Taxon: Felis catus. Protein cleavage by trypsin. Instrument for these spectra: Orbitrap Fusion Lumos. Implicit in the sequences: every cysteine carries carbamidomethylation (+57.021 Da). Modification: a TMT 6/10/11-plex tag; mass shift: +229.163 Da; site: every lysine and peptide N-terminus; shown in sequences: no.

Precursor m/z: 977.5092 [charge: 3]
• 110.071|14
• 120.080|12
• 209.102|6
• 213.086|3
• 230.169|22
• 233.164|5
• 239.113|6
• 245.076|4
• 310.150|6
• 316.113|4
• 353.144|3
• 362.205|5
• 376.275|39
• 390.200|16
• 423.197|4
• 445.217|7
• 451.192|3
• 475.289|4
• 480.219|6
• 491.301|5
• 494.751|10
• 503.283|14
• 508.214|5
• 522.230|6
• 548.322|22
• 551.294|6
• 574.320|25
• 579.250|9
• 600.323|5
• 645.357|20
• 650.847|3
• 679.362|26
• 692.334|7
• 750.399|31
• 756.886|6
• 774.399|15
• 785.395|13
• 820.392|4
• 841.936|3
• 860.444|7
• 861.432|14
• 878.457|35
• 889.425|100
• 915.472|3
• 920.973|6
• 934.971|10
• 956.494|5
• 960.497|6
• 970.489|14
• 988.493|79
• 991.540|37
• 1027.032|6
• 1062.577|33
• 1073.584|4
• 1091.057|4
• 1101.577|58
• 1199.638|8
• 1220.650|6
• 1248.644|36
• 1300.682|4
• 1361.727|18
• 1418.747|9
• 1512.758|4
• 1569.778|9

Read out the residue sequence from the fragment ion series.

Neutral precursor mass: 2929.506 Da, from m/z 977.5092 at charge 3+.

Beginning at water plus a proton (19.018), read the y ions from the C-terminus:
y1 376.275: +357.257 = K(+229.16)
y2 491.301: +115.026 = D
y3 548.322: +57.021 = G
y4 679.362: +131.040 = M
y5 750.399: +71.037 = A
y6 878.457: +128.058 = Q
y7 991.540: +113.083 = L/I
y8 1062.577: +71.037 = A
y9 1199.638: +137.061 = H
y10 1300.682: +101.044 = T
y12 1512.758: +212.076 = a gap (could be D + P, in either order)
y13 1569.778: +57.020 = G
Last y ion to whole peptide (MH+): 1360.74 = an unresolved gap

With a proton (1.007) as the starting point, the b ladder from the N-terminus reads:
b1 390.200: +389.193 = C(+57.02) with the terminal +229.16
b2 503.283: +113.083 = L/I
b3 574.320: +71.037 = A
b4 645.357: +71.037 = A
b5 774.399: +129.042 = E
b6 889.425: +115.026 = D
b7 988.493: +99.068 = V
b8 1101.577: +113.084 = L/I
b9 1248.644: +147.067 = F
b10 1361.727: +113.083 = L/I
b11 1418.747: +57.020 = G

That gives CLAAEDVLFLG<212.076>THALQAMGDK; these steps do not settle the rest. L stands for leucine or isoleucine, which have the same mass.

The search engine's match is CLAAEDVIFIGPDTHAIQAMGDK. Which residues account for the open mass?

212.076 Da is PD, whose residues add up to 212.080.
The whole peptide comes to 2929.508 Da, against 2929.506 measured.

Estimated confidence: 0.99
Fragment ions:
H immonium 110.071
F immonium 120.080
internal-HA 209.102
internal-PD 213.086
intact tag 230.169
internal-TH 239.113
internal-ED 245.076
internal-THA 310.150
internal-AED 316.113
a1 362.205
y1 376.275
b1 390.200
internal-PDTH 451.192
a2 475.289
y2 491.301
b2 503.283
internal-PDTHA 522.230
y3 548.322
b3 574.320
y9^2+ 600.323
b4 645.357
y10^2+ 650.847
y4 679.362
y5 750.399
y12^2+ 756.886
b5 774.399
y13^2+ 785.395
y14^2+ 841.936
y6-18 860.444
y6-17 861.432
y6 878.457
b6 889.425
y15^2+ 915.472
b15^2+ 934.971
a7 960.497
b16^2+ 970.489
b7 988.493
y7 991.540
b17^2+ 1027.032
y8 1062.577
a8 1073.584
b18^2+ 1091.057
b8 1101.577
y9 1199.638
a9 1220.650
b9 1248.644
y10 1300.682
b10 1361.727
b11 1418.747
y12 1512.758
y13 1569.778